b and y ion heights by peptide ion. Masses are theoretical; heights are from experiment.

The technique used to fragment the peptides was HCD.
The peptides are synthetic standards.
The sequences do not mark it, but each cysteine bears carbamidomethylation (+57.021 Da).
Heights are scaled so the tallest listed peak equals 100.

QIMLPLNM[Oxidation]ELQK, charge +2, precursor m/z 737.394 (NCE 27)
147.113 (6) (y1); 242.150 (24) (b2); 275.171 (2) (y2); 373.190 (24) (b3);
388.255 (3) (y3); 486.274 (9) (b4); 494.760 (22) (y8(2+)); 551.302 (4) (y9(2+));
778.376 (4) (y6); 891.460 (5) (y7); 988.513 (100) (y8); 1101.597 (14) (y9);
1232.638 (23) (y10)

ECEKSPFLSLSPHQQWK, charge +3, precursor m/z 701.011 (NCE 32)
147.113 (38) (y1); 290.081 (20) (b2); 333.192 (19) (y2); 363.688 (30) (y5(2+));
366.155 (4) (b6(2+)); 412.214 (50) (y6(2+)); 419.123 (6) (b3); 439.689 (3) (b7(2+));
455.730 (18) (y7(2+)); 461.251 (14) (y3); 496.231 (5) (b8(2+)); 512.272 (4) (y8(2+));
539.747 (5) (b9(2+)); 547.218 (2) (b4); 555.788 (10) (y9(2+)); 589.309 (30) (y4);
612.330 (4) (y10(2+)); 634.250 (15) (b5); 639.805 (2) (b11(2+)); 726.368 (41) (y5);
731.303 (2) (b6); 734.391 (12) (y12(2+)); 777.907 (6) (y13(2+)); 820.891 (4) (b14(2+));
823.421 (100) (y6); 841.954 (6) (y14(2+)); 878.371 (16) (b7); 884.920 (3) (b15(2+));
906.476 (4) (y15(2+)); 910.453 (47) (y7); 991.455 (7) (b8); 1023.537 (14) (y8);
1078.487 (12) (b9); 1110.569 (35) (y9); 1223.653 (9) (y10); 1278.604 (2) (b11);
1370.722 (2) (y11)

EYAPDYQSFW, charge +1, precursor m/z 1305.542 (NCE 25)
205.097 (3) (y1); 352.166 (4) (y2); 364.150 (3) (b3); 439.198 (2) (y3);
567.256 (10) (y4); 576.230 (3) (b5); 730.320 (6) (y5); 739.293 (13) (b6);
867.352 (29) (b7); 942.399 (100) (y7); 954.384 (15) (b8); 1013.436 (35) (y8);
1101.452 (25) (b9)